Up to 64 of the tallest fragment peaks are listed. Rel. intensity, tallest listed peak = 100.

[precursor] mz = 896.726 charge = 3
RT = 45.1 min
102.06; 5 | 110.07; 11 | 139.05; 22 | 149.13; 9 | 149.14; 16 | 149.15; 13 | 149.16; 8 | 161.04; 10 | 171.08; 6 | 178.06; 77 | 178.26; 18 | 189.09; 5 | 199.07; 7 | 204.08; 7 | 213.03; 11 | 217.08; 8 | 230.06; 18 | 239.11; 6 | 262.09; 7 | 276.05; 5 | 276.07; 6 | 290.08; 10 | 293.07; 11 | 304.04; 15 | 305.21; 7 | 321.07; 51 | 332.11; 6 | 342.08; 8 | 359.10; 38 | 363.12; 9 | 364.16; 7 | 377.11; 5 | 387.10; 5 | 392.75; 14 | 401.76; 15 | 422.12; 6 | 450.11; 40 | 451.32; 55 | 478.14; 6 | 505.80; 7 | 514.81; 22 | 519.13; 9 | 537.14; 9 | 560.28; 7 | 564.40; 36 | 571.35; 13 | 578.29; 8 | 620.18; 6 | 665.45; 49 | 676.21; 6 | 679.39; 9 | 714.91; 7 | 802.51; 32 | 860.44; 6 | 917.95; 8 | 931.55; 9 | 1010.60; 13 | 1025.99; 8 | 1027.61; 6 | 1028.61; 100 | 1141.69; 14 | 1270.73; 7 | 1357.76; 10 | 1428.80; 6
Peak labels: immonium E at 102.06; immonium H at 110.07; int(ST-H2O) at 171.08; int(ST) at 189.09; int(ES-H2O) at 199.07; int(ES) at 217.08; int(HT) at 239.11; int(C[Carbamidomethyl]E-CO) at 262.09; int(DC[Carbamidomethyl]) at 276.07; int(C[Carbamidomethyl]E) at 290.08; a2+ at 293.07; whole tag at 305.21; b2+ at 321.07; int(SED) at 332.11; int(C[Carbamidomethyl]ES-H2O) at 359.10; int(C[Carbamidomethyl]MA) at 363.12; int(PEH) at 364.16; int(C[Carbamidomethyl]ES) at 377.11; y4-H2O++ at 392.75; y4++ at 401.76; a3+ at 422.12; b3+ at 450.11; y1+ at 451.32; int(DC[Carbamidomethyl]MA) at 478.14; y6-H2O++ at 505.80; y6++ at 514.81; b4-H2O+ at 519.13; b4+ at 537.14; y2+ at 564.40; y7++ at 571.35; int(PEHTI) at 578.29; b5-H2O+ at 620.18; y3+ at 665.45; y9++ at 679.39; y10++ at 714.91; y4+ at 802.51; y12++ at 860.44; y13++ at 917.95; y5+ at 931.55; y6-H2O+ at 1010.60; y15++ at 1025.99; y6+ at 1028.61; y7+ at 1141.69; y8+ at 1270.73; y9+ at 1357.76; y10+ at 1428.80
Assignment: C[Carbamidomethyl]C[Carbamidomethyl]ESTSEDC[Carbamidomethyl]MASELPEHTIK[TMTpro]
Posterior probability: 99%
Modified residues: carbamidomethylation on C1, carbamidomethylation on C2, carbamidomethylation on C9 and a TMTpro tag on K20 | Molecular formula: C101[13C]7H175N27[15N]2O42S4 | Bonds covered: 16 of 19 | Species: Mus musculus | Order not fixed by the main ion series: S6-E7, C9-M10

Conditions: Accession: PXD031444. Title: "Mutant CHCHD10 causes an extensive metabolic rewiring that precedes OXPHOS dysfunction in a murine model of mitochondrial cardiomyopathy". The material is from Mus musculus. Peptides were generated by digestion with trypsin. For these measurements the instrument was Orbitrap Fusion Lumos and fragmentation was done by HCD.